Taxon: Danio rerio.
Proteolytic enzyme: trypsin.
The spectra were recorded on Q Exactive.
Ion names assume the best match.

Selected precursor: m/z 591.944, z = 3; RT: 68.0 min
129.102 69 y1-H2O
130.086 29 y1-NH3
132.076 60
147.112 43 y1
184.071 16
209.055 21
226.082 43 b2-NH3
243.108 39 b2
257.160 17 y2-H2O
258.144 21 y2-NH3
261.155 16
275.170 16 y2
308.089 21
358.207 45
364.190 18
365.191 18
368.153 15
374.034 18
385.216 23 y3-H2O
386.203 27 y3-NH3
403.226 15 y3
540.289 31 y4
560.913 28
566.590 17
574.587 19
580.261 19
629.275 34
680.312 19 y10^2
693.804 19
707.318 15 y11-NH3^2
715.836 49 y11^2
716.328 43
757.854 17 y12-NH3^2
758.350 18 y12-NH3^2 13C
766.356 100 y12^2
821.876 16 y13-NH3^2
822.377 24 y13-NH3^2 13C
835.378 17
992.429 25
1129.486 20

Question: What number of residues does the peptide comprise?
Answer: Its length is 14 residues.

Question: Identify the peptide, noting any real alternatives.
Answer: NQTAEREEFEHQQK (confidence 99%)

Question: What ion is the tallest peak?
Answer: What appears at m/z 766.356 is y12^2, namely the last 12 residues (TAEREEFEHQQK), charge 2+.

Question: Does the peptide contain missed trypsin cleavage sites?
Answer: 1, C-terminal to R6.

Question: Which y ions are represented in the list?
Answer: y1, y2, y3, y4, y10, y11 and y12.

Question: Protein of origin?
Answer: Heat shock cognate 71 kDa protein (hspa8, Q90473), residues 584 to 597.